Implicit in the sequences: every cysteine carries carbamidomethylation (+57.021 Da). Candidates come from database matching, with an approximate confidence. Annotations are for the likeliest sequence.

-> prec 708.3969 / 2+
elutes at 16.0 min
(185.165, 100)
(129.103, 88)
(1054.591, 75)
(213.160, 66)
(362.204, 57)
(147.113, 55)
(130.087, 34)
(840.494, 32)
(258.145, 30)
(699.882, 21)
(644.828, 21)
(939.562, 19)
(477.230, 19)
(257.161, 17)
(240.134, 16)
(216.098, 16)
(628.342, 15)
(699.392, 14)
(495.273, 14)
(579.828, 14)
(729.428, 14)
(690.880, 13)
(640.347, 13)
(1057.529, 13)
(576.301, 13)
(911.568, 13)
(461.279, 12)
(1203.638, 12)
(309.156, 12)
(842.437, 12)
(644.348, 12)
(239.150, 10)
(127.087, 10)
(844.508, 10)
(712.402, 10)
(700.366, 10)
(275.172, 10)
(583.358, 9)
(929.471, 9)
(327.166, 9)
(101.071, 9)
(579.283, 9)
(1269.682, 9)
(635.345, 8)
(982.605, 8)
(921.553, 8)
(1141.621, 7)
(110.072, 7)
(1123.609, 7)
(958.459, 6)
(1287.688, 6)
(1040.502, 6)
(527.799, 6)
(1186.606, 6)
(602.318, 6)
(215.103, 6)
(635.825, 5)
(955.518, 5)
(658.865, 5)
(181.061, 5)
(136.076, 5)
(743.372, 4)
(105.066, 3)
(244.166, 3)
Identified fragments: {"y1": 147.113, "y2": 275.172, "y3": 362.204, "y4": 477.230, "y5": 576.301, "y8²⁺": 495.273, "y10": 1203.638, "y10²⁺": 602.318, "y11²⁺": 658.865, "b2": 213.160, "b5": 583.358, "b6": 712.402, "b7": 840.494, "b8": 939.562, "b9": 1054.591, "b9²⁺": 527.799, "b10": 1141.621, "b11": 1269.682, "b11²⁺": 635.345, "y1-H2O": 129.103, "y1-NH3": 130.087, "y2-H2O": 257.161, "y2-NH3": 258.145, "y10-NH3": 1186.606, "b8-H2O": 921.553, "b8-H2O²⁺": 461.279, "b10-H2O": 1123.609, "a2": 185.165, "a8": 911.568, "parent-H2O²⁺": 699.392, "parent-NH3²⁺": 699.882, "int VD": 215.103, "int SQ": 216.098, "imm. Q": 101.071}
Shortlist: {"VLVDREKVDSQK": "99%"}
Modified residues: none; Elemental formula: C60H106N18O21; Calculated monoisotopic mass: 1414.7780 Da; Precursor mass error: +0.9 ppm; Share of listed intensity explained: 74%; Bond coverage: 10 of 11; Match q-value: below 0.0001; Protein: Leucine-rich PPR motif-containing protein, mitochondrial (Lrpprc, Q6PB66); Protein's organism: Mus musculus; Measured neutral mass: 1414.779 Da

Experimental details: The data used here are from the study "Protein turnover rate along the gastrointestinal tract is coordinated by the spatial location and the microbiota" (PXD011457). Organism of origin: Mus musculus. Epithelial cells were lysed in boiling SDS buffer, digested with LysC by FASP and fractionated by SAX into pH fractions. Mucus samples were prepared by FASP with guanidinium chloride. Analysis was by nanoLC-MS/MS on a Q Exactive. Recorded for this sample: fraction: SAX fraction pH 11. Ion dissociation was performed by HCD.